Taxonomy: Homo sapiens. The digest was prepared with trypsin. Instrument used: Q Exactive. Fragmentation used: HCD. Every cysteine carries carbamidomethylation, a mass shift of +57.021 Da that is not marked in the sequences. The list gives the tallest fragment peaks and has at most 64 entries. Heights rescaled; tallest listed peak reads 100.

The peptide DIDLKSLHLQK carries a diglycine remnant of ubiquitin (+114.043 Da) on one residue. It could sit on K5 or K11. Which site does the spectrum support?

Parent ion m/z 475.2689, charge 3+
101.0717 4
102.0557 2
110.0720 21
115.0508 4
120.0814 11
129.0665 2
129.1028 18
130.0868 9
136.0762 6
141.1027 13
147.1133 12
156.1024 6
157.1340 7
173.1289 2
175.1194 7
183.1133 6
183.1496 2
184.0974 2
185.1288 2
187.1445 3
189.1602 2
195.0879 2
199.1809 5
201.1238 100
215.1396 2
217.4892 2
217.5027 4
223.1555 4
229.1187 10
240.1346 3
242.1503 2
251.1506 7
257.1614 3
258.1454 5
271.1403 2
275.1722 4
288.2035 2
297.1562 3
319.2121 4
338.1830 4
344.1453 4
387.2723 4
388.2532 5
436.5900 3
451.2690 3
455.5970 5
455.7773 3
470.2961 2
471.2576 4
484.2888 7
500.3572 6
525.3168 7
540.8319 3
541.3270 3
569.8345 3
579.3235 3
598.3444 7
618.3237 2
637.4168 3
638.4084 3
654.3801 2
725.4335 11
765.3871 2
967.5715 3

ion(s): y1 at 147.1133, y4 at 525.3168 and y6 at 725.4335 | fits: K5 | does not fit: K11. The modification resides on K5; written in full, DIDLK[GG]SLHLQK.

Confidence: high
Peak labels:
m/z 147.1133: y1
m/z 275.1722: y2
m/z 388.2532: y3
m/z 525.3168: y4
m/z 725.4335: y6
m/z 967.5715: y7
m/z 484.2888: y7++
m/z 540.8319: y8++
m/z 598.3444: y9++
m/z 229.1187: b2
m/z 344.1453: b3
m/z 129.1028: y1-H2O
m/z 130.0868: y1-NH3
m/z 257.1614: y2-H2O
m/z 258.1454: y2-NH3
m/z 201.1238: a2
m/z 223.1555: internal LH-CO
m/z 242.1503: internal LQ
m/z 251.1506: internal LH
m/z 338.1830: internal SLH
m/z 451.2690: internal SLHL
m/z 471.2576: internal DLK[GG]
m/z 101.0717: imm. Q
m/z 110.0720: imm. H